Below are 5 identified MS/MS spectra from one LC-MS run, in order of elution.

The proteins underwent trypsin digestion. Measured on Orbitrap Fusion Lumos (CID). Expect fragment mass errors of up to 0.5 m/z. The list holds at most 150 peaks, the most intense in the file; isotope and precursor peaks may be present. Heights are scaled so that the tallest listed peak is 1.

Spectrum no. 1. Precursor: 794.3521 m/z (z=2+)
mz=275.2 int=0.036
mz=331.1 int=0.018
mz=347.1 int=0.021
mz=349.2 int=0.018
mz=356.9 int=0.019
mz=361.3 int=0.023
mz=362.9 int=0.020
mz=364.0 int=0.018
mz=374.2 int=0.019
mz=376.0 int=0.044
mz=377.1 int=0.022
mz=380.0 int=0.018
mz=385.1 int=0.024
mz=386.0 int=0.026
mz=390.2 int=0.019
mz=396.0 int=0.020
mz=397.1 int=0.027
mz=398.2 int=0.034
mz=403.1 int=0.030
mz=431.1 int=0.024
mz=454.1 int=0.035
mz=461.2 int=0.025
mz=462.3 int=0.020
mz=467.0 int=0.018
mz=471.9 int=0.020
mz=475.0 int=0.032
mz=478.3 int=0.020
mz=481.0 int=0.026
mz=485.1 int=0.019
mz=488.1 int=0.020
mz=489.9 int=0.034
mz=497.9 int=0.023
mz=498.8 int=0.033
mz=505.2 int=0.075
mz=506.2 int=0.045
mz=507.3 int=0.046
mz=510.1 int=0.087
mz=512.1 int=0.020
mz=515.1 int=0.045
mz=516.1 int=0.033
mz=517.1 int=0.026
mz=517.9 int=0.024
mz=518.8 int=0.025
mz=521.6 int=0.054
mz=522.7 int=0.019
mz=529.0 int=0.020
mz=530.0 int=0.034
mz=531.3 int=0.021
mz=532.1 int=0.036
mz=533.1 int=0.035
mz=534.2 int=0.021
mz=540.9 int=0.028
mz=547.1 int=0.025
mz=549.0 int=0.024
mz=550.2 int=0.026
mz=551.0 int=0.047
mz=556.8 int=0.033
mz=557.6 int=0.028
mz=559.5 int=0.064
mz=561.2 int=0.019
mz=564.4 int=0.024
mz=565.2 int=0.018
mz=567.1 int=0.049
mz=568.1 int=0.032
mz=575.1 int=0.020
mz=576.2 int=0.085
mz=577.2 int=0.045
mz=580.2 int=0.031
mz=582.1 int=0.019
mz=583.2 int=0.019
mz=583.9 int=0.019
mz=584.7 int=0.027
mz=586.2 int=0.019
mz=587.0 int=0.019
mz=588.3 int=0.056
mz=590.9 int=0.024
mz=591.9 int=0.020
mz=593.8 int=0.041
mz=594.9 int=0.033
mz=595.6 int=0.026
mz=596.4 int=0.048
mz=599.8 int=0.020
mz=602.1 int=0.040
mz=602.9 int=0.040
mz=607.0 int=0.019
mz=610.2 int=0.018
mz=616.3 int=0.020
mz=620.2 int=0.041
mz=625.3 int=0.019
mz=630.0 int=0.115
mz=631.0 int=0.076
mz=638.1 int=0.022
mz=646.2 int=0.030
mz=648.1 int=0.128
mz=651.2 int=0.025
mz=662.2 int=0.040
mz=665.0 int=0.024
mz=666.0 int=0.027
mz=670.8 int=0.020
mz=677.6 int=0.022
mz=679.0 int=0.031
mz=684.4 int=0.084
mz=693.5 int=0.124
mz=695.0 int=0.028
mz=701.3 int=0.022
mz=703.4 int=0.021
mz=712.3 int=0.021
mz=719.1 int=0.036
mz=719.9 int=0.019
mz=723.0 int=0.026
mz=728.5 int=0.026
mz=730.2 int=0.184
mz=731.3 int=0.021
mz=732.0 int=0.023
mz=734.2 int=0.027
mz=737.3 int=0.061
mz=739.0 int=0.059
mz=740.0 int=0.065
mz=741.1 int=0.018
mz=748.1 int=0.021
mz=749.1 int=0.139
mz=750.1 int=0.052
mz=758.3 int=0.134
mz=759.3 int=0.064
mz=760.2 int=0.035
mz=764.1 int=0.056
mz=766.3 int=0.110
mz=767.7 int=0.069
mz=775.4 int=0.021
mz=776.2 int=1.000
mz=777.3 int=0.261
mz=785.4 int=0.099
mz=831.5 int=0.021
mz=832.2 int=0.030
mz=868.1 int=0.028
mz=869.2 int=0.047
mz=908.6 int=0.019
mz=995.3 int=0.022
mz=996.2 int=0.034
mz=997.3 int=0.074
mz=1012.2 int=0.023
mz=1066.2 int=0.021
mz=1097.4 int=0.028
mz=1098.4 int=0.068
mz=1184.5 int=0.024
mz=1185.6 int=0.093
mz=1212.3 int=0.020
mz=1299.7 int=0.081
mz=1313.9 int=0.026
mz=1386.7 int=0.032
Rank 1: NSSNSTQEYAETAGK picked at isotope +1
Confidence in the match: 98%
Could also be: none found
Fragment assignments:
ion	m/z
y3	275.2
y4	376.0
b4-H2O	385.1
b4-NH3	386.0
b4	403.1
y5	505.2
y6	576.2
y13-H2O(2+)	684.4
y13(2+)	693.5
b7-H2O	701.3
y10	1097.4
y11	1184.5

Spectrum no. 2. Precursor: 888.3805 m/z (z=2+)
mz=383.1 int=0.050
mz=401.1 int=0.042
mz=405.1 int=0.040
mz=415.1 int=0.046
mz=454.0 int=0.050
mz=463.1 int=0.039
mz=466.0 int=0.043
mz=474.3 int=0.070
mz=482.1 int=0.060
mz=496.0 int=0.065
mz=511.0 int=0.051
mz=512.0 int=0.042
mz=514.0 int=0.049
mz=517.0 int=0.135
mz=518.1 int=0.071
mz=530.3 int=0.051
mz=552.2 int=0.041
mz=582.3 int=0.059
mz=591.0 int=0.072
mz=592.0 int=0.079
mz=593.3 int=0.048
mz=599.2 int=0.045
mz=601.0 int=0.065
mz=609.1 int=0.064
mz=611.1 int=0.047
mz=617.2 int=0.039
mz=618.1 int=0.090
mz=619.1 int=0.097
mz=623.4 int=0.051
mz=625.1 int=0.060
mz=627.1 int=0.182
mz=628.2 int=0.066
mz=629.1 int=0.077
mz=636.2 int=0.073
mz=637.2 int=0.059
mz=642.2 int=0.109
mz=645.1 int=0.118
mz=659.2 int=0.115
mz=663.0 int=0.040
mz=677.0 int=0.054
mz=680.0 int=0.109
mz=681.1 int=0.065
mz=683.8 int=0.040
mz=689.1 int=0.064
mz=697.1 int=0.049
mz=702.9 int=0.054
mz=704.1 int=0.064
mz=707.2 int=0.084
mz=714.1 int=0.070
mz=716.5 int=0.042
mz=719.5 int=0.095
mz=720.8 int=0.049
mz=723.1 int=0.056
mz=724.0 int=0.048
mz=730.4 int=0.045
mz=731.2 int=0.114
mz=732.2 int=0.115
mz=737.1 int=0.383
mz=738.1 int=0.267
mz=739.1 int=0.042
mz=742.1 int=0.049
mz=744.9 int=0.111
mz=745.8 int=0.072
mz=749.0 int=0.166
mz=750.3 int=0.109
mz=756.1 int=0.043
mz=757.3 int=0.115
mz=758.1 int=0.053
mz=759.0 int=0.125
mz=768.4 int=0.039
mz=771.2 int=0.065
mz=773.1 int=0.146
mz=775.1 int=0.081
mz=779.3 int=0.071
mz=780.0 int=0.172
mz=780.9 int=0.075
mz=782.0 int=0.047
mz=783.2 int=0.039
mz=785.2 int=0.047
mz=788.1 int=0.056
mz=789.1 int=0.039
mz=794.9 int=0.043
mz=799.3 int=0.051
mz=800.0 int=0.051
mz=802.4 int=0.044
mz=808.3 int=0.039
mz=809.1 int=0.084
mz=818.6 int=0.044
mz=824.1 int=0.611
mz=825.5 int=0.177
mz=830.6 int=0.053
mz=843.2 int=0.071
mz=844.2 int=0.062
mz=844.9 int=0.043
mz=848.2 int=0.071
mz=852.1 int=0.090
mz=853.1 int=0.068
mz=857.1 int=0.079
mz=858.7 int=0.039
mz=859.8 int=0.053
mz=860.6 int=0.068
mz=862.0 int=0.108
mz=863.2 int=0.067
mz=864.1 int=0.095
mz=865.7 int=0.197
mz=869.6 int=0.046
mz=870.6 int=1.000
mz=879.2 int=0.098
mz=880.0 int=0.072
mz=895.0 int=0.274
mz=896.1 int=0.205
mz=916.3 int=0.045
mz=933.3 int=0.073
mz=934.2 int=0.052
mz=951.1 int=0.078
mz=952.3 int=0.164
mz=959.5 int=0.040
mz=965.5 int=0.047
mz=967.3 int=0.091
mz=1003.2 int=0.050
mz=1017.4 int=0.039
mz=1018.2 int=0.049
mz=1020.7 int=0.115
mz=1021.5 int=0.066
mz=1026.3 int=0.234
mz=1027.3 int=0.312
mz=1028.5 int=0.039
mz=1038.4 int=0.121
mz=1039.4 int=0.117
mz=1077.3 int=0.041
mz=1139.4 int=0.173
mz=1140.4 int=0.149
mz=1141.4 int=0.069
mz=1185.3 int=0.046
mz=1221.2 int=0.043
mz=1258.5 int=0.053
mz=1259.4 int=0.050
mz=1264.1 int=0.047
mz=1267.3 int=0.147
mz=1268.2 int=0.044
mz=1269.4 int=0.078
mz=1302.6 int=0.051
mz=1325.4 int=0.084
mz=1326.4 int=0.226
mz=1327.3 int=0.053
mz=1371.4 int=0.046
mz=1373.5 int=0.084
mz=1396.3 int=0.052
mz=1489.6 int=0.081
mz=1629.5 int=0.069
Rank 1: SAGAYGEIMASGYNC[Nethylmaleimide]R picked at isotope +1
Confidence in the match: 95%
Could also be: none found
Fragment assignments:
ion	m/z
y3	517.0
b7-H2O	618.1
b7-NH3	619.1
b7	636.2
y4	680.0
b8-H2O	731.2
y5	737.1
y12(2+)	744.9
y14(2+)	809.1
y6	824.1
b10-H2O	933.3
b10-H2O M+1	934.2
y8	1026.3
b11	1038.4
b12-H2O	1077.3
y9	1139.4
y9 M+1	1140.4
y11	1325.4

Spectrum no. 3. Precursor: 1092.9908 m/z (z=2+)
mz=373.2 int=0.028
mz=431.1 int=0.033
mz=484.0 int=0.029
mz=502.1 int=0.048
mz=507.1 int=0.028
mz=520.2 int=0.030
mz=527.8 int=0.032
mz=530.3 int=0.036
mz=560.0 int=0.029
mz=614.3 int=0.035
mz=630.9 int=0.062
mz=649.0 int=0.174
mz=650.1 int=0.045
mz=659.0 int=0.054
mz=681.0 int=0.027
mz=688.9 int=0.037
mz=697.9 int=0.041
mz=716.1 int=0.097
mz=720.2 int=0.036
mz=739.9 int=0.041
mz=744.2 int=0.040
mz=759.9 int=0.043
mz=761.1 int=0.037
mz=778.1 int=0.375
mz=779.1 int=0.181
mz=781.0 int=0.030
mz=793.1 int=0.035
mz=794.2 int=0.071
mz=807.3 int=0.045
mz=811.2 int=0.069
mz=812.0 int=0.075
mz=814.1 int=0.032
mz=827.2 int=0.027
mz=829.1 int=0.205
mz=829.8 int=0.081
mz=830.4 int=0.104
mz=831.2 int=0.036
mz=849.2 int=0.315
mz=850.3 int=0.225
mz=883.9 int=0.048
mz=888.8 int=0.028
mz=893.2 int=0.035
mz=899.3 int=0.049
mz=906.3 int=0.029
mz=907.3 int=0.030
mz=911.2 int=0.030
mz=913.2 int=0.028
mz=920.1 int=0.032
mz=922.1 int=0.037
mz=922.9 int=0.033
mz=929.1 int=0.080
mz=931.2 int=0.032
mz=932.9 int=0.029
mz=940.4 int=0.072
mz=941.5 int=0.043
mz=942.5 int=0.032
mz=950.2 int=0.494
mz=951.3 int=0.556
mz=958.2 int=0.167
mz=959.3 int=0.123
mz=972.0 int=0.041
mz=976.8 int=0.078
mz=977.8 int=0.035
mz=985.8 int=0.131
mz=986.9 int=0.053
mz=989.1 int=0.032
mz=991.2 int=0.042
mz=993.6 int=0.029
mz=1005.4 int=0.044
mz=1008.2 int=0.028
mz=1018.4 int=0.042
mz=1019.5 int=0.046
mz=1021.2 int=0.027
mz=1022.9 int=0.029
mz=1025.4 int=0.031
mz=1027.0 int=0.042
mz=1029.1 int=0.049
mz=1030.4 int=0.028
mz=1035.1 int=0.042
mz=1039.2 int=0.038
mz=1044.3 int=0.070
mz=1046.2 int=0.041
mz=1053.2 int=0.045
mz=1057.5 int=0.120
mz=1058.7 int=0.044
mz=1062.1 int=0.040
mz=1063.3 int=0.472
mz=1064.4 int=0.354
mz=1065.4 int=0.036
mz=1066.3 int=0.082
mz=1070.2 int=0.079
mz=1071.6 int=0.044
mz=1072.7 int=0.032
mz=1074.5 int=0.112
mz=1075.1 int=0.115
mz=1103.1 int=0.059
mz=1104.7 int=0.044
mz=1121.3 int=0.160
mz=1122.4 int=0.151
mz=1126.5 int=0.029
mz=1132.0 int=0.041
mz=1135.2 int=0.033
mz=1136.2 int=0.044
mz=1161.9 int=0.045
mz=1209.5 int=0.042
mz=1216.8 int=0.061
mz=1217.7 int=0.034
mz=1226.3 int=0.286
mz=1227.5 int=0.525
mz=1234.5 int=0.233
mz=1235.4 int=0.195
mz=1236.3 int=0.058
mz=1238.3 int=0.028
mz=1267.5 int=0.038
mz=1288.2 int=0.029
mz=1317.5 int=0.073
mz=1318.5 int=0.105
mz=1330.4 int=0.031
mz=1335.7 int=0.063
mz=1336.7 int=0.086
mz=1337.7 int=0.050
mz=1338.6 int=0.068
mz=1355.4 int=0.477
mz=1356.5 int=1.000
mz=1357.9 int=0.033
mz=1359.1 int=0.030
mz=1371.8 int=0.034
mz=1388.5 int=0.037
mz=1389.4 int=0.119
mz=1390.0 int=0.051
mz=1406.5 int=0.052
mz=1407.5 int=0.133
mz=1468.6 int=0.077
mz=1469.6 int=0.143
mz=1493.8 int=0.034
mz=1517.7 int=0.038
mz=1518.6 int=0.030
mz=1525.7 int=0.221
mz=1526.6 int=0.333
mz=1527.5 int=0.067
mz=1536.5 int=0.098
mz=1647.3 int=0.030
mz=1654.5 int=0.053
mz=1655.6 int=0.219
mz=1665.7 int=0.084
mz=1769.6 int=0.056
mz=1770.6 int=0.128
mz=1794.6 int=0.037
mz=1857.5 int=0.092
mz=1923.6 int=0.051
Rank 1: VDISDEGIEYLTAEEEEDK picked at isotope +1
Confidence in the match: 99%
Could also be: none found
Fragment assignments:
ion	m/z
y5	649.0
y5 M+1	650.1
b6	659.0
b7	716.1
y6	778.1
y6 M+1	779.1
b8-H2O	811.2
b8	829.1
y7	849.2
y16(2+)	929.1
y8	950.2
b9	958.2
b9 M+1	959.3
y17(2+)	985.8
y9	1063.3
y9 M+1	1064.4
b10	1121.3
y10	1226.3
b11	1234.5
b11 M+1	1235.4
b12-H2O	1317.5
y11	1355.4
b13-H2O	1388.5
b13	1406.5
y14	1654.5
y15	1769.6

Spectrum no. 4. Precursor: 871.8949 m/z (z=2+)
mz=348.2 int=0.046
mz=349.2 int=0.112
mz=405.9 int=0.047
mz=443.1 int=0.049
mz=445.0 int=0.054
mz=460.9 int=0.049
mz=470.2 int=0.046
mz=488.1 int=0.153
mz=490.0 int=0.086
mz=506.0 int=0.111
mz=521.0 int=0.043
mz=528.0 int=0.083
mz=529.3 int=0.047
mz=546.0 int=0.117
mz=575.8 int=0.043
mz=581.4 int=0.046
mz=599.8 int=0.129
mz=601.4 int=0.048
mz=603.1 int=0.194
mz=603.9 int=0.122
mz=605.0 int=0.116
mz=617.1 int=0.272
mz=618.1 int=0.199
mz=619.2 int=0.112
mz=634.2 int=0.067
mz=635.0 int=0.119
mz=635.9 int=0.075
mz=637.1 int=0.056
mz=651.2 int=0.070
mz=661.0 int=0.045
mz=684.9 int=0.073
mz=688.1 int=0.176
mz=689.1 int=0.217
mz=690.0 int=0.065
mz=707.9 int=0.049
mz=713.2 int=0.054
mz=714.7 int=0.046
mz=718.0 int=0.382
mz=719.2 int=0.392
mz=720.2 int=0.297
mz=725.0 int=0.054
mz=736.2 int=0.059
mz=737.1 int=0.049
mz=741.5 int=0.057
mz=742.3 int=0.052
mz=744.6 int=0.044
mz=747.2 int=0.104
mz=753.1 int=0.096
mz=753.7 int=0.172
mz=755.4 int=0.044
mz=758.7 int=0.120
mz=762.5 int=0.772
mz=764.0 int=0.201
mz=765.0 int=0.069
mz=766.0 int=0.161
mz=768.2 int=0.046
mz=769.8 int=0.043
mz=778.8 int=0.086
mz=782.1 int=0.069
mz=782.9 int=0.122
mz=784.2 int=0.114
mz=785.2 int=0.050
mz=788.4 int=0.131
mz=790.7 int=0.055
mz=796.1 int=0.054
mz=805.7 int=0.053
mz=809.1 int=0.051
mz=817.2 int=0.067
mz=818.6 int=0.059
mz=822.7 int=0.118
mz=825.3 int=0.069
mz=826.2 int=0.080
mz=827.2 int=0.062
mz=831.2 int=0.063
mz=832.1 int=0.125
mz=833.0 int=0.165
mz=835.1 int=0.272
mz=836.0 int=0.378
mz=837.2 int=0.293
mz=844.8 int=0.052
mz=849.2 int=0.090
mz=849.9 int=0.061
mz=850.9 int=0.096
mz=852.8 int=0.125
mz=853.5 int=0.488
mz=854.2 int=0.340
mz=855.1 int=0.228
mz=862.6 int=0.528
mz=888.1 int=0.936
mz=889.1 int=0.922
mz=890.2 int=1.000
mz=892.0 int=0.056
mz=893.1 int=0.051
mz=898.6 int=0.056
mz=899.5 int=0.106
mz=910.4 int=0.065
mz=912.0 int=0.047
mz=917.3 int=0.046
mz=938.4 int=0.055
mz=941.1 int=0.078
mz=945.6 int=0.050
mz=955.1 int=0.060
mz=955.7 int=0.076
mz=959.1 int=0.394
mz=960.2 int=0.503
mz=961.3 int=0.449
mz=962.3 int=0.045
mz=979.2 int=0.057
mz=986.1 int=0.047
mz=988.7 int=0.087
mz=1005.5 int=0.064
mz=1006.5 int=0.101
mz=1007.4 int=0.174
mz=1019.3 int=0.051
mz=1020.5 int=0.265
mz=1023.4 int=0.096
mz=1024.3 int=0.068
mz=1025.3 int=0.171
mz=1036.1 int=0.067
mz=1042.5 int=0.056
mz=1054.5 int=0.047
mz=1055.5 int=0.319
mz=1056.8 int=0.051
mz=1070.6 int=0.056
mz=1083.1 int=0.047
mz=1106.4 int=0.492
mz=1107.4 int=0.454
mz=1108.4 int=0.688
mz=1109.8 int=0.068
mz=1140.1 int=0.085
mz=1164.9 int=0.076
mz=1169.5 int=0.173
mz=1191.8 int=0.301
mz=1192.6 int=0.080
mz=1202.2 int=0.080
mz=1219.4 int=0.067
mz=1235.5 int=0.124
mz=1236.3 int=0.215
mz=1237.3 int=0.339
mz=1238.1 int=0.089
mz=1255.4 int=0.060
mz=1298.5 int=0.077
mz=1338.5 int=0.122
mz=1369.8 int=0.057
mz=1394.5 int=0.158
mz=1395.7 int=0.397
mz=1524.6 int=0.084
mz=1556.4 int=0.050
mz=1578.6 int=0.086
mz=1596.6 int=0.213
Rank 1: AFEGTEFAGLDDC[Nethylmaleimide]LK picked at isotope +2
Confidence in the match: 99%
Could also be: none found
Fragment assignments:
ion	m/z
y3	488.1
b5	506.0
y4	603.1
b6-H2O	617.1
b6	635.0
y5	718.0
b7-H2O	764.0
b7-H2O M+1	765.0
b7	782.1
y6	831.2
b8-H2O or y14(2+)	835.1
p-NH3(2+)	862.6
y7	888.1
b9	910.4
y8	959.1
b10	1023.4
b10 M+1	1024.3
y9	1106.4
y10	1235.5

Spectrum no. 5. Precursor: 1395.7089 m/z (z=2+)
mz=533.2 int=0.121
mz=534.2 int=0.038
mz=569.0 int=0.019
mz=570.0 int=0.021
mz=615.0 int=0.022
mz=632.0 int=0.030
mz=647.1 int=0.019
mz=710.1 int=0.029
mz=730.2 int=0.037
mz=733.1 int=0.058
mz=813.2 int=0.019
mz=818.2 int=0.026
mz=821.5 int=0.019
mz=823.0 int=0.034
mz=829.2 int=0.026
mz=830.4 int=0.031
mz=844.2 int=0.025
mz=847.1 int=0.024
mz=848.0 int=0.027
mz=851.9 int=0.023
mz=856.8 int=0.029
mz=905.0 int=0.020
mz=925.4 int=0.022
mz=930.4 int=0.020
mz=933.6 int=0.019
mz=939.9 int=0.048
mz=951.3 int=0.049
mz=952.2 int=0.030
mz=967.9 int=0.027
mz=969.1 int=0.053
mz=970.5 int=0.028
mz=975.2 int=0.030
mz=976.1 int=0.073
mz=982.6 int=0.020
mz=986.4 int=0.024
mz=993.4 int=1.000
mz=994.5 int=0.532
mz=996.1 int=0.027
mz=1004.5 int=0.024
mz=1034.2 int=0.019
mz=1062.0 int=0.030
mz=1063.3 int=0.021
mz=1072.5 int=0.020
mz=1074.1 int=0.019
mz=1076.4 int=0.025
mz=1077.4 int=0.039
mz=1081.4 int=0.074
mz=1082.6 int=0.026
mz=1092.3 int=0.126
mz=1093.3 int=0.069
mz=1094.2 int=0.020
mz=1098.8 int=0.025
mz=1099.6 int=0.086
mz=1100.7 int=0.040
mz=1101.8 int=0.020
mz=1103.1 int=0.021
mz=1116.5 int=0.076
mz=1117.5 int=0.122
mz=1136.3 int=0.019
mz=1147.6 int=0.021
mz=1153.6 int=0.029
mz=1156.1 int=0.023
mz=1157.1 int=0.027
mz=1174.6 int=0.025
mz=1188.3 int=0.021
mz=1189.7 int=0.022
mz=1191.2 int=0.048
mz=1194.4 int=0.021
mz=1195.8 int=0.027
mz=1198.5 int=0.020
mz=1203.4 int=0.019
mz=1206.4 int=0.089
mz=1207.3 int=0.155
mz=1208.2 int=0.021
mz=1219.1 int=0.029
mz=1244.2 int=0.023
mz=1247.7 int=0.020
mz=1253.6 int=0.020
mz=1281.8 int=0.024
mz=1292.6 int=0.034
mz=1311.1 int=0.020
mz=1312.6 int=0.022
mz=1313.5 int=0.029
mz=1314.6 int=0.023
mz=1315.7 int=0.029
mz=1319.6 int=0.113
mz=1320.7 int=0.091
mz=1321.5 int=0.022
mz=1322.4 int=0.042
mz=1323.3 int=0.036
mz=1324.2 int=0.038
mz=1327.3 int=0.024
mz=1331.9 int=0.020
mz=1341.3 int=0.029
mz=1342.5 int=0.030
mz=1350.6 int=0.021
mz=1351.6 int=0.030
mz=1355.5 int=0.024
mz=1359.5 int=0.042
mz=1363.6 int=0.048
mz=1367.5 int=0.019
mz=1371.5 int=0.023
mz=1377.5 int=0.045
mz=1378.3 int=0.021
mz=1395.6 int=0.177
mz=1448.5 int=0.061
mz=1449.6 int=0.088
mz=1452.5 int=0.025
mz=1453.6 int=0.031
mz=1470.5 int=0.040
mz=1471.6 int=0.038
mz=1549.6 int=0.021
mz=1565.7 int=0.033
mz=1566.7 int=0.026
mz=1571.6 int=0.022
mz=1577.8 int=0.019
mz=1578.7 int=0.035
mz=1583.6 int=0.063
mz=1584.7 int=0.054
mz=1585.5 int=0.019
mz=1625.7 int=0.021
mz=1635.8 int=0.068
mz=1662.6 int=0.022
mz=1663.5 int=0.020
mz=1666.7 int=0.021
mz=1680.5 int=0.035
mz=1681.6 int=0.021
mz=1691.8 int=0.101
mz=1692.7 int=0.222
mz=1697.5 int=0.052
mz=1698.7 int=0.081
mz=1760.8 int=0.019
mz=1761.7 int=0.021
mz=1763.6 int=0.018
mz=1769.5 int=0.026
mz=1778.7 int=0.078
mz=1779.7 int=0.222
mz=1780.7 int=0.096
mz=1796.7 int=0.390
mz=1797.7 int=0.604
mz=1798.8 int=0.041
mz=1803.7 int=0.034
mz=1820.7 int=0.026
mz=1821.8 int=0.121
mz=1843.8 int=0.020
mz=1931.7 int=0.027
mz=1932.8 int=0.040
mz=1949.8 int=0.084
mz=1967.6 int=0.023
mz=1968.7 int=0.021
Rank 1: ILGTVDELQEGGEELN[Deamidated]VPYTVGETVK
Confidence in the match: 90%
Could also be: none found
Fragment assignments:
ion	m/z
y5	533.2
y5 M+1	534.2
b9-H2O	951.3
b9-H2O M+1	952.2
y9	993.4
y9 M+1	994.5
b10-NH3	1081.4
y10	1092.3
y10 M+1	1093.3
y11	1207.3
y11 M+1	1208.2
y13	1449.6
b14-H2O	1452.5
b14-NH3	1453.6
b14	1470.5
b14 M+1	1471.6
b15-H2O	1565.7
y14	1578.7
b15	1583.6
b15 M+1	1584.7
y15	1635.8
y16	1692.7
b16	1698.7
b17-H2O	1779.7
b17	1797.7
b17 M+1	1798.8
y17-H2O	1803.7
y17	1821.8
y18-NH3	1932.8
y18	1949.8